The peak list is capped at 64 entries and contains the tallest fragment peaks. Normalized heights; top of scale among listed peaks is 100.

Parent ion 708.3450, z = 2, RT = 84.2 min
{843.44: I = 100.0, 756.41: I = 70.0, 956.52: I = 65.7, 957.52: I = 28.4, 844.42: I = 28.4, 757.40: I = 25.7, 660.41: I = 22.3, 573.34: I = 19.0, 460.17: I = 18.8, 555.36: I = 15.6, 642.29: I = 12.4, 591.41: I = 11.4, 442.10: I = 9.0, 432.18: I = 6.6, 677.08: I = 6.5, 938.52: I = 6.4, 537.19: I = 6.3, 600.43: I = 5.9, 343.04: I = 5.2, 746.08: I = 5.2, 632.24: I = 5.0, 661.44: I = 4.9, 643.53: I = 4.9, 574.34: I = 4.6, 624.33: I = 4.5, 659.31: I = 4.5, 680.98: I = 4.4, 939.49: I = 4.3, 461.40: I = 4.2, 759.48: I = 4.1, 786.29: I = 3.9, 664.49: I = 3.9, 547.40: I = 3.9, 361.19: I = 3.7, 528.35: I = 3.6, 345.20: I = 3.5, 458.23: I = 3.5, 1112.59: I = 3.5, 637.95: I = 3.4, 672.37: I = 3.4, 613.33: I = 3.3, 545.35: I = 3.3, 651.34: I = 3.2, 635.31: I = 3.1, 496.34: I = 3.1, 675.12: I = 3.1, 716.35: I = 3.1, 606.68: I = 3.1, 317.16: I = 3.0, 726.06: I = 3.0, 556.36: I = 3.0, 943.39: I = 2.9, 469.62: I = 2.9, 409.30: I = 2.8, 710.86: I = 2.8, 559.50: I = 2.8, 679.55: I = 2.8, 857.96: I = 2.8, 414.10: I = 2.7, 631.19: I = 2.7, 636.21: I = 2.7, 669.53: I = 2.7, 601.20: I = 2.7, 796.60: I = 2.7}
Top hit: DTSGVLSPYSFSR (99%)
PTMs: none
Elemental formula: C62H94N16O22
Calculated mass: 1414.6729 Da
Precursor mass error: +1.8 ppm
Explained intensity: 73%
Bond coverage: 8 of 12
Residues the ladder does not order: D1-S3, F11-R13
Ions assigned:
mz,ion
361.19,b4
409.30,y3
432.18,a5
442.10,b5-H2O
460.17,b5
496.34,y4
528.35,y9++
545.35,a6
555.36,b6-H2O
556.36,b6-H2O isotope
573.34,b6
574.34,b6 isotope
591.41,y11-H2O++
642.29,y5-NH3 or b7-H2O
659.31,y5
660.41,b7
661.44,b7 isotope
756.41,y6
843.44,y7
844.42,y7 isotope
938.52,y8-H2O
956.52,y8
957.52,y8 isotope
1112.59,y10

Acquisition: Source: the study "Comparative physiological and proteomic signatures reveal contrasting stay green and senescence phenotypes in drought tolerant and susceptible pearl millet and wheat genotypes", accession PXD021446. Organisms in this study: Triticum aestivum and [Pennisetum] glaucum subsp. monodii. The sample: extract: total protein, SDS-PAGE pre-fractionated, in-gel tryptic digest. The protease used was trypsin. Setup: LTQ Orbitrap Elite, CID. Fragment tolerance: 0.5 m/z.